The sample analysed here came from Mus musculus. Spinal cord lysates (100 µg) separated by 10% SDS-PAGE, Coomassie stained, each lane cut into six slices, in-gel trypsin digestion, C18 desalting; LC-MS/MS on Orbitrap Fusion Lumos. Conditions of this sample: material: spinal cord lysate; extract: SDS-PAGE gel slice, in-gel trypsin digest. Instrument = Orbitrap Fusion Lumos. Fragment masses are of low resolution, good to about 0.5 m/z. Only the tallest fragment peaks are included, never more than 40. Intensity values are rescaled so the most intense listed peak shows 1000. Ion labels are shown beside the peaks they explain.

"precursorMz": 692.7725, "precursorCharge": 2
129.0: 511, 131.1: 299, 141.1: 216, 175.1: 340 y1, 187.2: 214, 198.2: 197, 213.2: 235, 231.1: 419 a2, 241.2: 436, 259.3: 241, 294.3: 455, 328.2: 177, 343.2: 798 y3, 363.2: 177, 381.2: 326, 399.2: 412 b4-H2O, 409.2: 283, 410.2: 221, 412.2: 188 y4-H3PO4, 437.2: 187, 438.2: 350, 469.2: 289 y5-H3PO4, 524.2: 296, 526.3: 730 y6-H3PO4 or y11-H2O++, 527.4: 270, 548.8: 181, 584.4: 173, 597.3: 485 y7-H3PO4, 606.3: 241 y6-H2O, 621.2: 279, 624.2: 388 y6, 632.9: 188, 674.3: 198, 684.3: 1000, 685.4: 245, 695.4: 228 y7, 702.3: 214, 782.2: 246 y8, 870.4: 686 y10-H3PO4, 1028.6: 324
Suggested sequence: EEGTGESAGGS[+79.9663]PAR (confident)
Modified residues: phosphorylation on S11
Mass error: +0.1 ppm
Bonds covered: 5 of 13
Taxon: Mus musculus
Precursor neutral mass: 1383.530 Da